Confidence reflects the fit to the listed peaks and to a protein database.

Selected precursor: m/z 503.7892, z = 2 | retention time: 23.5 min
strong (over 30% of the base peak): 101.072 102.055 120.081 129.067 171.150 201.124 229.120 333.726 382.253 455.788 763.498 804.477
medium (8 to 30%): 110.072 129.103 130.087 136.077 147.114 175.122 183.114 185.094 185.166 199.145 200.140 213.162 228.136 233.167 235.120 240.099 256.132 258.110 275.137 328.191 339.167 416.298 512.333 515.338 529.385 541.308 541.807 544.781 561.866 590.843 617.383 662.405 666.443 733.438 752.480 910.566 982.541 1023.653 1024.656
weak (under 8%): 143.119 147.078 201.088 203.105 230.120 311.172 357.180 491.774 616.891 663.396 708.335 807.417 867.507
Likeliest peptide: TTAAFGLAVR
Match confidence: highly likely, 90%
Alternatives: none close
Chemical formula: C45H75N13O13
Calculated mass: 1005.5607 Da
Precursor mass error: +3.1 ppm
Share of listed intensity explained: 16%
Bonds covered: 5 of 9
Taxon: Acididesulfobacillus acetoxydans
Neutral mass: 1005.564 Da
Residues the ladder does not order: G6-V9
Annotation: 120.081 (F immonium), 175.122 (y1), 185.094 (b2-H2O), 203.105 (b2), 256.132 (b3-H2O), 515.338 (y5), 662.405 (y6), 733.438 (y7), 804.477 (y8)
Likely interfering peptide: GAEQVLFPHLIKR [z=3] - 129.067 (b2), 258.110 (b3), 529.385 (y4), 666.443 (y5), 763.498 (y6), 910.566 (y7), 1023.653 (y8)

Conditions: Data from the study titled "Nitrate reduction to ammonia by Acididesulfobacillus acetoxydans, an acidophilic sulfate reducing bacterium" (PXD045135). The sample was prepared from Acididesulfobacillus acetoxydans. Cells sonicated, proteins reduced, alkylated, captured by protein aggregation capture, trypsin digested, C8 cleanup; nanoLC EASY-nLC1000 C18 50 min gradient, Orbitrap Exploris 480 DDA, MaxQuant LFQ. The sample: strain: DSM 29876; material: cells; medium: anoxic basal medium with glycerol and yeast extract; time: mid-exponential phase; treatment: nitrate as electron acceptor (20 mM nitrate). The peptides result from digestion with trypsin. Which instrument and fragmentation? Orbitrap Exploris 480 and HCD.